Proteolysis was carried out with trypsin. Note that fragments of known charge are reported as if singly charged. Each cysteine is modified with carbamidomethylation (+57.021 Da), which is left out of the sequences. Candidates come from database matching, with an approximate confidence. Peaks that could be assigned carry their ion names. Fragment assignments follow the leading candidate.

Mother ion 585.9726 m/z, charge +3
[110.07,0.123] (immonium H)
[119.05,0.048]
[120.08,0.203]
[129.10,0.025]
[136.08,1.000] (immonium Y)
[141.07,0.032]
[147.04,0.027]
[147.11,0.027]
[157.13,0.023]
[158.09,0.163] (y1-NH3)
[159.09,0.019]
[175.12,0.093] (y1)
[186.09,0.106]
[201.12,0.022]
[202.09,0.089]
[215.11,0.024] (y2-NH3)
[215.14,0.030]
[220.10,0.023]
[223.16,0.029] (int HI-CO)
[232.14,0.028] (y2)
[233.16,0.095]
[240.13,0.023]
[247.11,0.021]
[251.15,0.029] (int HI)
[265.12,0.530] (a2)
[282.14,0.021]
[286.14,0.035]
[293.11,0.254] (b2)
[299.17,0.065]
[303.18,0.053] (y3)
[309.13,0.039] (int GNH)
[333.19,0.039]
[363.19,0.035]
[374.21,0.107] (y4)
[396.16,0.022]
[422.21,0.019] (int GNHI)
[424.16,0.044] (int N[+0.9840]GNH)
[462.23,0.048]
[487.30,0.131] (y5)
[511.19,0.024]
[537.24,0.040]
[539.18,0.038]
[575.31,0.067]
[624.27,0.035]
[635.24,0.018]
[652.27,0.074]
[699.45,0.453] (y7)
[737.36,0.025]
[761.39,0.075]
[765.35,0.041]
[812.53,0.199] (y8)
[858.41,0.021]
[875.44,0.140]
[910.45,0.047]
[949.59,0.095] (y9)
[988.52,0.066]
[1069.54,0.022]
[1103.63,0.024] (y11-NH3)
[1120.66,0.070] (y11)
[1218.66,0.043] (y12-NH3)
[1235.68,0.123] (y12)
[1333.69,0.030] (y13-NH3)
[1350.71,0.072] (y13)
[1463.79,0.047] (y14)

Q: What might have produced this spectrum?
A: YELDN[+0.9840]GNHIIVLAAGR
Assignment confidence: 98%

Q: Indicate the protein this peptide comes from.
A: Adenosylhomocysteinase (LOC118273496, A0A2H1VCY7, Spodoptera frugiperda), residues 326 to 341.